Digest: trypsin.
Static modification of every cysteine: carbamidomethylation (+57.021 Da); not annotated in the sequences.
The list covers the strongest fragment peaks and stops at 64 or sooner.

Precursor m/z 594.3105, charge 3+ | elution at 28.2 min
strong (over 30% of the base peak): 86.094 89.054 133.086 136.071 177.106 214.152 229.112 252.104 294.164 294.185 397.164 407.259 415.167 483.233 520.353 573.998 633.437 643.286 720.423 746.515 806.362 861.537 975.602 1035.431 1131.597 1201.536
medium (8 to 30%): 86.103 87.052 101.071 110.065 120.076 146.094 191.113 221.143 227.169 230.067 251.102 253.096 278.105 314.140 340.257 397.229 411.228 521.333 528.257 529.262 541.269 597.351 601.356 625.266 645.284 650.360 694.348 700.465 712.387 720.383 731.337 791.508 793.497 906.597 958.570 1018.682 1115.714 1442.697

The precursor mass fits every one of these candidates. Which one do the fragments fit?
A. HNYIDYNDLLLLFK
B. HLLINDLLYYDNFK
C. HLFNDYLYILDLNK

Option: A; peptide: HNYIDYNDLLLLFK.

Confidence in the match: 99%
Peaks accounted for: 86.094 (imm L/I); 252.104 (b2); 294.185 (y2); 340.257 (int(LLL)); 397.164 (b3-H2O); 407.259 (y3); 415.167 (b3); 520.353 (y4); 528.257 (b4); 625.266 (b5-H2O); 633.437 (y5); 643.286 (b5); 746.515 (y6); 806.362 (b6); 861.537 (y7); 958.570 (y8-NH3); 975.602 (y8); 1035.431 (b8)